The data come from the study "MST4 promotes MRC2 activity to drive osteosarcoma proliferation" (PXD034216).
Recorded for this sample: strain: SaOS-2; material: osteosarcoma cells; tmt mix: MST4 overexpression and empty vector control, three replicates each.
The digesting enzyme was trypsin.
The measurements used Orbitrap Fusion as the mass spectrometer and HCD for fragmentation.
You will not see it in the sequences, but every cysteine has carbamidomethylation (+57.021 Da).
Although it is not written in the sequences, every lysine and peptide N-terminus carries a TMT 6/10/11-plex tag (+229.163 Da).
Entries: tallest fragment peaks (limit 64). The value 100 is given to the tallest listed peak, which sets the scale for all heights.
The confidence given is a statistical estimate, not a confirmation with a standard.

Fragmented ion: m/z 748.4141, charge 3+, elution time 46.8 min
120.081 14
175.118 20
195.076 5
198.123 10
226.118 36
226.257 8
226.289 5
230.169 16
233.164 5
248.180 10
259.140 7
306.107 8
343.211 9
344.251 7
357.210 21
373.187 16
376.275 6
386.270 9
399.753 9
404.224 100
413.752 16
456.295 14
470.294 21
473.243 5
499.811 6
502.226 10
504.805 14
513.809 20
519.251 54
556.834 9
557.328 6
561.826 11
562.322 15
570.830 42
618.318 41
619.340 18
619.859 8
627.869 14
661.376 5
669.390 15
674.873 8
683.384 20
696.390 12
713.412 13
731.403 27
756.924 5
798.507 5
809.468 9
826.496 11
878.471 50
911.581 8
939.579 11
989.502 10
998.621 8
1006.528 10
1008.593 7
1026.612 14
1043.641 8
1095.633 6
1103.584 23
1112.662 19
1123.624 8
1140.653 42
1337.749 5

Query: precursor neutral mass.
Result 2242.220 Da; calc: (m/z − 1.00728) × 3.

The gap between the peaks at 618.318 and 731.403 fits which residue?
The spacing of 113.085 matches leucine or isoleucine (L/I), whose residue mass is 113.084.

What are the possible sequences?
#1 RPTELLSNPQFIVDGATR: 0.99

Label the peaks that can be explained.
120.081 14 imm F
175.118 20 y1
195.076 5 unassigned
198.123 10 int PQ-CO
226.118 36 int PQ
226.257 8 unassigned
226.289 5 unassigned
230.169 16 tag ion
233.164 5 unassigned
248.180 10 unassigned
259.140 7 y2-NH3
306.107 8 unassigned
343.211 9 unassigned
344.251 7 unassigned
357.210 21 b4²⁺
373.187 16 int PQF
376.275 6 unassigned
386.270 9 b1
399.753 9 unassigned
404.224 100 y4
413.752 16 b5²⁺
456.295 14 unassigned
470.294 21 b6²⁺
473.243 5 unassigned
499.811 6 unassigned
502.226 10 y5-NH3
504.805 14 b7-H2O²⁺
513.809 20 b7²⁺
519.251 54 y5
556.834 9 unassigned
557.328 6 unassigned
561.826 11 b8-H2O²⁺
562.322 15 b8-NH3²⁺
570.830 42 b8²⁺
618.318 41 y6
619.340 18 unassigned
619.859 8 unassigned
627.869 14 unassigned
661.376 5 unassigned
669.390 15 unassigned
674.873 8 b10-NH3²⁺
683.384 20 b10²⁺
696.390 12 b4-NH3
713.412 13 b4
731.403 27 y7
756.924 5 b11²⁺
798.507 5 unassigned
809.468 9 b5-NH3
826.496 11 b5
878.471 50 y8
911.581 8 a6
939.579 11 b6
989.502 10 y9-NH3
998.621 8 a7
1006.528 10 y9
1008.593 7 b7-H2O
1026.612 14 b7
1043.641 8 unassigned
1095.633 6 unassigned
1103.584 23 y10
1112.662 19 a8
1123.624 8 b8-NH3
1140.653 42 b8
1337.749 5 unassigned

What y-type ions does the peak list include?
y1, y4, y5, y6, y7, y8, y9 and y10.

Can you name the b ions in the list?
b1, b4, b5, b6, b7, b8, b10 and b11.

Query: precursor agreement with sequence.
Calculation gives m/z 748.4164, hence an error of -3.0 ppm.